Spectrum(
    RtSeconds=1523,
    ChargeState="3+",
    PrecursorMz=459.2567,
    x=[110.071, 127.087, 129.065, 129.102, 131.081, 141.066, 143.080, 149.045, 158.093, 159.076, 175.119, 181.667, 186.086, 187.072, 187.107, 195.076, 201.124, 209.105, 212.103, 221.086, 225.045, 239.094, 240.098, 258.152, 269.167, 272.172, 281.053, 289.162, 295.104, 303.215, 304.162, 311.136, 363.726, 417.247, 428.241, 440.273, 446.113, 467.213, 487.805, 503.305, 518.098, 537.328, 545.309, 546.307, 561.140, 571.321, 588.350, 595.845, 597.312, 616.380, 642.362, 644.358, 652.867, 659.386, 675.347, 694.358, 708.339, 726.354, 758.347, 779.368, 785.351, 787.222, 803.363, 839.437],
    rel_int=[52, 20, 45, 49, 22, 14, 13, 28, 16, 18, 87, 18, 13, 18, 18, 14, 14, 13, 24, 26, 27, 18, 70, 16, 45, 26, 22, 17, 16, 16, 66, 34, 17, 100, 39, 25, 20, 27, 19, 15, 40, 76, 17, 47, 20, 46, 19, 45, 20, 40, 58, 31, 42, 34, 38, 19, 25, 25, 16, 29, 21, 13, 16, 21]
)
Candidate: ANTDRPALPHKR [very high, 99%]
Modifications: none | Elemental formula: C58H98N22O17 | Monoisotopic mass: 1374.7480 Da | Intensity explained: 28% | Backbone bonds with an ion: 8 of 11 | Protein: NADH-quinone oxidoreductase subunit I (nuoI, P9WJG9) | Residues the ladder does not order: T3-D4, R5-A7
Fragment annotation:
| m/z | ion |
|---|---|
| 110.071 | imm H |
| 158.093 | a2 |
| 175.119 | y1 |
| 186.086 | b2 |
| 269.167 | y4²⁺ |
| 303.215 | y2 |
| 440.273 | y3 |
| 487.805 | y8²⁺ |
| 537.328 | y4 |
| 595.845 | y10²⁺ |
| 644.358 | y11-NH3²⁺ |
| 652.867 | y11²⁺ |
| 708.339 | b7-H2O |
| 726.354 | b7 |
| 839.437 | b8 |

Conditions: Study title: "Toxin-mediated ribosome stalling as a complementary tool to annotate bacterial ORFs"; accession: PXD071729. The sample is from Mycobacterium tuberculosis H37Rv. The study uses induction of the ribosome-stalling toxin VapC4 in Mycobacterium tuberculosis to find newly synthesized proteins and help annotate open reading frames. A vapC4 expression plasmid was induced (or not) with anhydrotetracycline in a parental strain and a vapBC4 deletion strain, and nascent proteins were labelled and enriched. Enzyme: trypsin. The instrument was Orbitrap Eclipse.